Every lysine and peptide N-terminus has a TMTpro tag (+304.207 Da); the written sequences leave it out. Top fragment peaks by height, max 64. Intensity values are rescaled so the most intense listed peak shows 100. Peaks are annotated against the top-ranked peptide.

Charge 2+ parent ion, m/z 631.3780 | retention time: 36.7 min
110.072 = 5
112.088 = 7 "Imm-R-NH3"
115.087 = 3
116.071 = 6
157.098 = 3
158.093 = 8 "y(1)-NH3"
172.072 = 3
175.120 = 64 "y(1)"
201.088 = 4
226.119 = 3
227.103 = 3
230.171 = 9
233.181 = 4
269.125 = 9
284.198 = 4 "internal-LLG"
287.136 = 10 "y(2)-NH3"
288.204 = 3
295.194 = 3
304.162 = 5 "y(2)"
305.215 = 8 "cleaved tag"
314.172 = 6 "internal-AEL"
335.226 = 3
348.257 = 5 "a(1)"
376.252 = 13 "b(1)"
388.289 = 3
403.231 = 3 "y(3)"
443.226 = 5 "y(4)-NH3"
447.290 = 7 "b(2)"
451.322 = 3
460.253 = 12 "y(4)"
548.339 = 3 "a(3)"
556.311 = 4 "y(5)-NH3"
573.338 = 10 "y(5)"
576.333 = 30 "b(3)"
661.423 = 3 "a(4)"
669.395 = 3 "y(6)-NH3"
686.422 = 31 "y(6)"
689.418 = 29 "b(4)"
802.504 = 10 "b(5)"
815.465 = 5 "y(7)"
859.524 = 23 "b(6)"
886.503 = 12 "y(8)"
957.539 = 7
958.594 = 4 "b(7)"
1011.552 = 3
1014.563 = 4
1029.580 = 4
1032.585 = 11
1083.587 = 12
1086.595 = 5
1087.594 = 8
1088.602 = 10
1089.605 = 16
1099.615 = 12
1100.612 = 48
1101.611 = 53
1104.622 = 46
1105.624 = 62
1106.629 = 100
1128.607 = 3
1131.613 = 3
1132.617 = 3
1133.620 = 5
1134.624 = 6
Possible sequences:
1) AAELLGVER (very strong, 99%)
Error: +4.1 ppm; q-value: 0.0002; Protein: L-threonine aldolase (Tha1, Q6XPS7); Position in protein: 82-90; Precursor neutral mass: 1260.741 Da; Order not fixed by the main ion series: none

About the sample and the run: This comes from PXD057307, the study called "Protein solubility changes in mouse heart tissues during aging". The sample derives from Mus musculus. enzyme=trypsin. MS2 spectra: HCD, acquired on Q Exactive HF.